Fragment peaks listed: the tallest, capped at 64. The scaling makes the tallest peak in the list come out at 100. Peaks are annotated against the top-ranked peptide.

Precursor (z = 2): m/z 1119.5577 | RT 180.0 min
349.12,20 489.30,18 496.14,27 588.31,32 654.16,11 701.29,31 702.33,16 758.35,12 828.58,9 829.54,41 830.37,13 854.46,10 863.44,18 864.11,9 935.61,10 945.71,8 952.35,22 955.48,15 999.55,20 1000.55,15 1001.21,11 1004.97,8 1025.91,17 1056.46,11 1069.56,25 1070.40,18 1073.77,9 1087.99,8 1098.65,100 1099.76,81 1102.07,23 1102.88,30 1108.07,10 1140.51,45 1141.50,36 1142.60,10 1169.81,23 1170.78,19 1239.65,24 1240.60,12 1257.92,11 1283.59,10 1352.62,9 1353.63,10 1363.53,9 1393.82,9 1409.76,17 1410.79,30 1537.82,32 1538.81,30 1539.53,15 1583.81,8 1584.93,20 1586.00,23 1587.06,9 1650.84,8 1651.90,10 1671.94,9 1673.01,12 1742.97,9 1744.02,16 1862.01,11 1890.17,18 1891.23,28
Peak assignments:
- y3, 349.12
- y4, 496.14
- y6, 654.16
- y8, 955.48
- y9, 1069.56
- y10, 1140.51
- y11, 1239.65
- y12, 1352.62
- y13, 1409.76
- y15, 1537.82
- y16, 1650.84
- b3, 489.30
- b4, 588.31
- b5, 701.29
- b6, 758.35
- b7, 829.54
- b9, 999.55
- b10, 1098.65
- b11, 1169.81
- b12, 1283.59
- b14, 1584.93
- b15, 1671.94
- b16, 1742.97
- b17, 1890.17
- a17, 1862.01
- b5 iso1, 702.33
- b7 iso1, 830.37
- b9 iso1, 1000.55
- y9 iso1, 1070.40
- b10 iso1, 1099.76
- y10 iso1, 1141.50
- b11 iso1, 1170.78
- y11 iso1, 1240.60
- y15 iso1, 1538.81
- b14 iso1, 1586.00
Proposed sequence: [+229.1629]-GSDVIGAGLVANDWSAFC[+57.0215]GL, confident
Calculated mass: 2237.0990 Da; Error: +0.8 ppm; Matched intensity: 69%; Bonds covered: 14 of 19; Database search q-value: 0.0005; Organism: Paratrimastix pyriformis; Precursor neutral mass: 2237.101 Da; Cleavage: one end was not made by the enzyme; Order not fixed by the main ion series: G1-D3, D13-W14, C18-L20

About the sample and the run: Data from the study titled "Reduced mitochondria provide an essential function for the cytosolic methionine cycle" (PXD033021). Species: Paratrimastix pyriformis. Conditions of this sample: material: cells; tmt channels: differential centrifugation subcellular fractions (LOPIT). For digestion, trypsin was used. Instrument used: Orbitrap Fusion. Fragmentation used: CID. Fragment tolerance: 0.5 m/z.